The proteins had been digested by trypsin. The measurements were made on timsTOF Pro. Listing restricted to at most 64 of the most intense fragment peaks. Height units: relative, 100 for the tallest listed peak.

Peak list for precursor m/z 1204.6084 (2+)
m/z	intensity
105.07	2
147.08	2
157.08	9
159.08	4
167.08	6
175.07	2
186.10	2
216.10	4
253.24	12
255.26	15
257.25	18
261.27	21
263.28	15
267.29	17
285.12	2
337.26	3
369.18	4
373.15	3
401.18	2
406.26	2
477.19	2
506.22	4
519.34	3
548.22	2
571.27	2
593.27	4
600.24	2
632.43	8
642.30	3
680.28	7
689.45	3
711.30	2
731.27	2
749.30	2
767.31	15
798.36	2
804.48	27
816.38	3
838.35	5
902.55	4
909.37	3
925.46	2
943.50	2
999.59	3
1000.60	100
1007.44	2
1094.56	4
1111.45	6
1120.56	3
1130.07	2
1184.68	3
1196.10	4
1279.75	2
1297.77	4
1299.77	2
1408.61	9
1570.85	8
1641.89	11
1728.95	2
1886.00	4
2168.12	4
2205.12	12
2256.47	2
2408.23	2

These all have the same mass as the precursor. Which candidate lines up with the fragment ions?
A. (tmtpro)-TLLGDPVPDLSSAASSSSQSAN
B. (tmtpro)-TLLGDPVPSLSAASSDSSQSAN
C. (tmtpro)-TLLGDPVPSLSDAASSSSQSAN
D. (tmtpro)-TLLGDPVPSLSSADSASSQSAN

C ((tmtpro)-TLLGDPVPSLSDAASSSSQSAN). b and y ions with a match: 15 for A, 12 for B, 18 for C and 12 for D.

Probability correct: 99%
Matched peaks: 506.22 y5, 680.28 y7, 767.31 y8, 838.35 y9, 1111.45 y12, 1408.61 y15, 406.26 b1, 519.34 b2, 632.43 b3, 689.45 b4, 804.48 b5, 1000.60 b7, 1184.68 b9, 1297.77 b10, 1570.85 b13, 1641.89 b14, 1728.95 b15, 2205.12 b20, 401.18 y4-H2O, 749.30 y8-H2O, 1279.75 b10-H2O, 1196.10 p-NH3 2+, 175.07 int(SS), 216.10 int(SQ), 369.18 int(GDPV), 571.27 int(PSLSDA)